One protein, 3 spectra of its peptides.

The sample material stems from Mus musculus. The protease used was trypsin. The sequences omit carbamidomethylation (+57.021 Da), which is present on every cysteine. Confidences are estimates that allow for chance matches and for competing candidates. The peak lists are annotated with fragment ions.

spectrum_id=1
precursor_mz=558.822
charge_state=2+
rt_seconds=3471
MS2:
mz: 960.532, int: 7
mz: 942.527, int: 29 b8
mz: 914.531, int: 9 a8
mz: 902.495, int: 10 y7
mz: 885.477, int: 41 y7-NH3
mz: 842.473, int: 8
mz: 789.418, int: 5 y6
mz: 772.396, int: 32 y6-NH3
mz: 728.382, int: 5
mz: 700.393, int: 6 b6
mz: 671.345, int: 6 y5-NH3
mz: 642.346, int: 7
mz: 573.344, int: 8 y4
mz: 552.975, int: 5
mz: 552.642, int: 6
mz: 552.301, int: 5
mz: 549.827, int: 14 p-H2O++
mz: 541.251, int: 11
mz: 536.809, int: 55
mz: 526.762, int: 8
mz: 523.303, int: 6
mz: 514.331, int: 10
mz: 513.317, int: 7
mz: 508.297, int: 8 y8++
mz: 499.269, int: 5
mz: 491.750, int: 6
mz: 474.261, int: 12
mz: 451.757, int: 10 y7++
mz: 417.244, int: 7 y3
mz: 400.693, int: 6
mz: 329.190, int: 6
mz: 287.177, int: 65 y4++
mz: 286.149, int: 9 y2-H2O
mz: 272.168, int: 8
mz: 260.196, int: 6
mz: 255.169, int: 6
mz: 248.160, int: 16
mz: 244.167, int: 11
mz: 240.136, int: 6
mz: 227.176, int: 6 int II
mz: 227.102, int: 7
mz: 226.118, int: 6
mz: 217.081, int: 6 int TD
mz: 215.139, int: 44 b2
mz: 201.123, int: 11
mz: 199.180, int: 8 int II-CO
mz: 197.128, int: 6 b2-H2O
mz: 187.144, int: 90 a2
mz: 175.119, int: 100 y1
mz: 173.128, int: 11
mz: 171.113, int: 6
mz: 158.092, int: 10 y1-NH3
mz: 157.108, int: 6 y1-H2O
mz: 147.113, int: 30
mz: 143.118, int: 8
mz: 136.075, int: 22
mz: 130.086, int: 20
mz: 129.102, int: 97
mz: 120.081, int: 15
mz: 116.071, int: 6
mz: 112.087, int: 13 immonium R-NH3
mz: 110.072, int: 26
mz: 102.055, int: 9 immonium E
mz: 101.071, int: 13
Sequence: TIITDRIER (near certain, 99%)

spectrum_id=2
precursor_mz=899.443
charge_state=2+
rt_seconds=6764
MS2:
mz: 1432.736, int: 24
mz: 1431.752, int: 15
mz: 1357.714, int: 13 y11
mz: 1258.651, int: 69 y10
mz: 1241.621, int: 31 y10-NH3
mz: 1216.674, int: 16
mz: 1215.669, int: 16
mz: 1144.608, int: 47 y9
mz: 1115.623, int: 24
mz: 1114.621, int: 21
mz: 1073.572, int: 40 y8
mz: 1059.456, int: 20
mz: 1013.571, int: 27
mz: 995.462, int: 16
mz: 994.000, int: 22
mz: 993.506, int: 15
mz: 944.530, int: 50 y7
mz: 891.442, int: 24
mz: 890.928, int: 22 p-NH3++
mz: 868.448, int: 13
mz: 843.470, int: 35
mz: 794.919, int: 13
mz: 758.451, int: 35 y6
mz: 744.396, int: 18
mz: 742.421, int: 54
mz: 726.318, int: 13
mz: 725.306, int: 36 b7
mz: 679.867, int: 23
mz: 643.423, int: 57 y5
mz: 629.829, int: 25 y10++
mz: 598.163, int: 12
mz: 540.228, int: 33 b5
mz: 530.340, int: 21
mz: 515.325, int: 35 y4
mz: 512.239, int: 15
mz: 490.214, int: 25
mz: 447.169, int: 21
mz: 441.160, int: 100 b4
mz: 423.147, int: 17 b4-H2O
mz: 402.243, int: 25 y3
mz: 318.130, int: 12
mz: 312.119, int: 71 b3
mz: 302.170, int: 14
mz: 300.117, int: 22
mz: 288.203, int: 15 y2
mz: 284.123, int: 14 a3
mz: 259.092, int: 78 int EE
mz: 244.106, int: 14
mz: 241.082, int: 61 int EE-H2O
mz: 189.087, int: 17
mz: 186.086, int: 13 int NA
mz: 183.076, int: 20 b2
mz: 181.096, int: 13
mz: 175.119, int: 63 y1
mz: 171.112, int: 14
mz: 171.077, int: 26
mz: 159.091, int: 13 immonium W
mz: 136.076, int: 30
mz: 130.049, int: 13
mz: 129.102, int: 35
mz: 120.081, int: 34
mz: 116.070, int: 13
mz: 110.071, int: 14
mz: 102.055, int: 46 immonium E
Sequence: (pyro)-QAEEVNAEWDKLNLR (near certain, 99%)

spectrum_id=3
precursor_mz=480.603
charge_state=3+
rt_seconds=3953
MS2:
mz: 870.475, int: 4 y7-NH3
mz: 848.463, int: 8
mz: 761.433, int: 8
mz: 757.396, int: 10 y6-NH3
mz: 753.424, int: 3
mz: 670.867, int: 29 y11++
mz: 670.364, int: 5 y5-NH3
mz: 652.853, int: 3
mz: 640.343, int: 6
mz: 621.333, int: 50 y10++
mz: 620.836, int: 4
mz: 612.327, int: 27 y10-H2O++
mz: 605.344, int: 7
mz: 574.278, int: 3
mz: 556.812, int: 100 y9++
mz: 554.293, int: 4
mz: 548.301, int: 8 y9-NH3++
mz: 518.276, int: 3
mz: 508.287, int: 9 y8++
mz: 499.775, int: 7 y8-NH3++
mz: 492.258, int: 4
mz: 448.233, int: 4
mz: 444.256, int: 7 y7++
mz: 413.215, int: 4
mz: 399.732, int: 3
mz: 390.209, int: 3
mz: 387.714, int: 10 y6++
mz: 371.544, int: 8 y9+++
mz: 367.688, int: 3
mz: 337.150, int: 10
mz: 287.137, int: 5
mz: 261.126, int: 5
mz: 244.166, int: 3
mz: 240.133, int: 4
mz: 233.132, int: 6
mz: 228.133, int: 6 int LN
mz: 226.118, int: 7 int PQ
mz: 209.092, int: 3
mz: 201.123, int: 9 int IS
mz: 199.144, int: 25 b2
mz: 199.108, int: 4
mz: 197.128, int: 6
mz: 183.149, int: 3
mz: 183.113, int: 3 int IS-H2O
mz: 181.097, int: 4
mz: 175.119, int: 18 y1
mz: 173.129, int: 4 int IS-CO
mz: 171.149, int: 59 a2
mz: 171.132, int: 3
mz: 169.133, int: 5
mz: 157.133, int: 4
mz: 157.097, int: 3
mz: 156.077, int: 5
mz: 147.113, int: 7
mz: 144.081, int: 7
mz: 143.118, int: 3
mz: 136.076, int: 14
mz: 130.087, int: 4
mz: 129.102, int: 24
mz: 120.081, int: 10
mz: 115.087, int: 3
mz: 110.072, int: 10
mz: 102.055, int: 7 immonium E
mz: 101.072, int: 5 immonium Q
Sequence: VVEPQISELNRR (near certain, 99%)

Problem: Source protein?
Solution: Dystrophin (Dmd, P11531).